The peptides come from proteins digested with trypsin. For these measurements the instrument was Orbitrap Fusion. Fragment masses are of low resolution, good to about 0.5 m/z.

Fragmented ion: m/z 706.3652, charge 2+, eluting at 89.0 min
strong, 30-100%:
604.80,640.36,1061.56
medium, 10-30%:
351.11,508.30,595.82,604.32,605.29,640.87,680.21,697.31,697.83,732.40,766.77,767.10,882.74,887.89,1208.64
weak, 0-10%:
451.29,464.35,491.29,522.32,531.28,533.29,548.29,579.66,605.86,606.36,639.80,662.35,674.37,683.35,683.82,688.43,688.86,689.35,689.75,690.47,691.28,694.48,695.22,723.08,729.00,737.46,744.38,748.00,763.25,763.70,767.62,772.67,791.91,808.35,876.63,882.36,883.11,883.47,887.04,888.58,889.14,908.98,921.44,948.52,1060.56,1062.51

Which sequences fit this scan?
1) [+304.2071]-WIQDTIM[+15.9949]AN	99%

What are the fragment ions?
351.11 y3, 491.29 b1, 548.29 y5-NH3, 604.32 b2, 662.35 y6-H2O, 680.21 y6, 697.31 parent-H2O++, 732.40 b3, 808.35 y7, 921.44 y8, 948.52 b5, 1061.56 b6, 1062.51 b6 iso1, 1208.64 b7

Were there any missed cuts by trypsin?
None.

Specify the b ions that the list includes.
b1, b2, b3, b5, b6 and b7.

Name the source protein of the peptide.
Prostate-specific antigen (KLK3, P33619), residues 252 to 260; it is shared, with other genes numbering 2.

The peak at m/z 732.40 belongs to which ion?
For m/z 732.40, the assignment is b3: the first 3 residues (WIQ), charge 1+.